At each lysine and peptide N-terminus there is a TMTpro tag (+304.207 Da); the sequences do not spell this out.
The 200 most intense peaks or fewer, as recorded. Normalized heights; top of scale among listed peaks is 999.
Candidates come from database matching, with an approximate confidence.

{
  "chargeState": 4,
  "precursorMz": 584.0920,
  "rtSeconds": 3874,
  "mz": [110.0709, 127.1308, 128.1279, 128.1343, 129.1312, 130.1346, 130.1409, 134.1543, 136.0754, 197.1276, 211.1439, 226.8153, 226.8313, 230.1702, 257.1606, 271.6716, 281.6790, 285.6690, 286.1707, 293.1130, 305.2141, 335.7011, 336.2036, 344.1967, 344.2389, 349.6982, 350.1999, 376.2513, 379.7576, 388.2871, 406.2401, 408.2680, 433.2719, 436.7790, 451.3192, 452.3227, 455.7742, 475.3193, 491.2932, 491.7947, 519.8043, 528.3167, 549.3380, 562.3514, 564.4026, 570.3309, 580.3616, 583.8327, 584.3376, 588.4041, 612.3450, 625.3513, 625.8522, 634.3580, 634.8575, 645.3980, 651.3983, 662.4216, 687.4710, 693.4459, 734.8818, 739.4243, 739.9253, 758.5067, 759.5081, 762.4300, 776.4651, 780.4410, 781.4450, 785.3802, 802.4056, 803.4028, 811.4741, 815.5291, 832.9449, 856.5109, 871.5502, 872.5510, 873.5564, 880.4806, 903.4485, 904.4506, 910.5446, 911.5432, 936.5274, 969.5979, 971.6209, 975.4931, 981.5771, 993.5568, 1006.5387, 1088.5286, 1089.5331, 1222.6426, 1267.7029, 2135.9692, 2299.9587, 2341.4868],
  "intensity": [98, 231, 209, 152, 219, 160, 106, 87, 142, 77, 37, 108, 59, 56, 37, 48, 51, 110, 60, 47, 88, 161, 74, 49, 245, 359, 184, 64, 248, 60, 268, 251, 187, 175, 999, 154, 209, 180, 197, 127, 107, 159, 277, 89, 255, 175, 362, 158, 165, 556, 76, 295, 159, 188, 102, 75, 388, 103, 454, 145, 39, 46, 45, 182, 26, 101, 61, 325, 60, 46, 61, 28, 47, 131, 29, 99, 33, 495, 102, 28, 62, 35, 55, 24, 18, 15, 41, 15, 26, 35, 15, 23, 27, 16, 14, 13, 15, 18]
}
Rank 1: AQGHIVAGQTPLYEIK
Estimated confidence: confident, 98%
Formula: C94[13C]14H175N23[15N]4O29 | Calculated monoisotopic mass: 2332.3400 Da | Error: -0.5 ppm | Explained intensity: 43% | Observed mass: 2332.339 Da | Stretches of unproven order: Q2-H4, Q9-T10
Explained peaks: 451.3192 [y1], 564.4026 [y2], 693.4459 [y3], 856.5109 [y4], 969.5979 [y5], 376.2513 [b1], 349.6982 [b4++], 811.4741 [b5], 406.2401 [b5++], 910.5446 [b6], 455.7742 [b6++], 981.5771 [b7], 491.2932 [b7++], 519.8043 [b8++], 1267.7029 [b10], 634.3580 [b10++], 739.4243 [b12++], 625.3513 [b10-H2O++], 110.0709 [imm(H)], 136.0754 [imm(Y)], 305.2141 [tag ion], 127.1308 [reporter], 128.1279 [reporter], 128.1343 [reporter], 129.1312 [reporter], 130.1346 [reporter], 130.1409 [reporter], 134.1543 [reporter], 350.1999 [b4++ isotope], 452.3227 [y1 isotope], 491.7947 [b7++ isotope], 625.8522 [b10-H2O++ isotope], 634.8575 [b10++ isotope], 739.9253 [b12++ isotope], 911.5432 [b6 isotope]
Probably co-isolated: MLINATQQEELR (3+, m/z 583.99): 549.3380 [b2], 662.4216 [b3], 776.4651 [b4], 802.4056 [y6], 903.4485 [y7], 1088.5286 [y9]

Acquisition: Peptides were produced with trypsin as the protease. Mass spectrometer: Orbitrap Fusion Lumos.